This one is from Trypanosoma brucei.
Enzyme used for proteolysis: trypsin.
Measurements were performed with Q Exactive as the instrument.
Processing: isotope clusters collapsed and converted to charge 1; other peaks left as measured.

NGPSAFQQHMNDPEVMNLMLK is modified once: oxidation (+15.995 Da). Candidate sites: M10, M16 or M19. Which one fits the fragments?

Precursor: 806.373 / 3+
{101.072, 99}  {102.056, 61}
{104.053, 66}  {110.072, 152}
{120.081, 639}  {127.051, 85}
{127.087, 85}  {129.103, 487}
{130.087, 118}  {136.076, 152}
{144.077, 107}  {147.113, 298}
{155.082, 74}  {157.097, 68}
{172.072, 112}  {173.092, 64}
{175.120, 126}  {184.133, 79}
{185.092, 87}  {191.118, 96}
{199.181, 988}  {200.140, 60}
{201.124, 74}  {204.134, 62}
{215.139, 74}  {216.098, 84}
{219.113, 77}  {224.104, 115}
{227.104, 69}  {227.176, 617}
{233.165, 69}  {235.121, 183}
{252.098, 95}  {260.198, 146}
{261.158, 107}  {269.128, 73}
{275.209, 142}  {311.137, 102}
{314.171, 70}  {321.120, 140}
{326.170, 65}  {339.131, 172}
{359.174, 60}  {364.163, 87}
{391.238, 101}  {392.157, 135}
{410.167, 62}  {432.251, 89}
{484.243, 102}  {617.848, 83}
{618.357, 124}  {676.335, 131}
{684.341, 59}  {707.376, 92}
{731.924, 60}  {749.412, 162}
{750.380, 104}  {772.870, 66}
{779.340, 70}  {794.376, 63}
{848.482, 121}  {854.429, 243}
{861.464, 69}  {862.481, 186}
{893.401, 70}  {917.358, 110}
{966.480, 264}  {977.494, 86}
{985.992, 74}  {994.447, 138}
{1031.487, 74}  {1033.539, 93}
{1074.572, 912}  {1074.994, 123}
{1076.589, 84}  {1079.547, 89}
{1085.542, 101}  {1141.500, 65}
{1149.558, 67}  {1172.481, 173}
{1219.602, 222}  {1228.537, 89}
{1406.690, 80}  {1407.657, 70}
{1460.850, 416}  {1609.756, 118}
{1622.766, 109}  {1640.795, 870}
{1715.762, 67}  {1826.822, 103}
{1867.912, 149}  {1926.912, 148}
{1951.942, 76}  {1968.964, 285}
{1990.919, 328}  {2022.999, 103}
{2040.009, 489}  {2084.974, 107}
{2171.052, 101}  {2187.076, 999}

The modification sits at M10, so the peptide is NGPSAFQQHM(+15.99)NDPEVMNLMLK. A fit to y6+ at 749.412, y7+ at 848.482 and y9+ at 1074.572 is obtained with M10 and not with M16. Agreement with y5+ at 618.357, y6+ at 749.412 and y9+ at 1074.572 is found for M10 but not for M19.

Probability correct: 99%
Fragment matches: 1074.572 [y9+], 120.081 [immonium F], 129.103 [y1-H2O+], 1990.919 [y16+], 147.113 [y1+], 339.131 [b4-NH3+], 749.412 [y6+], 110.072 [immonium H], 260.198 [y2+], 618.357 [y5+], 1074.994 [y18++], 848.482 [y7+], 130.087 [y1-NH3+], 172.072 [b2+], 144.077 [a2+], 1826.822 [y15-NH3+], 391.238 [y3+], 101.072 [immonium Q], 252.098 [b3-NH3+], 1228.537 [b11+], 1031.487 [y17++], 269.128 [b3+], 1715.762 [y14+], 104.053 [immonium M], 326.170 [internal PEV], 794.376 [y13++], 410.167 [b5-NH3+], 102.056 [immonium E], 359.174 [internal MNL], 684.341 [internal PEVMNL]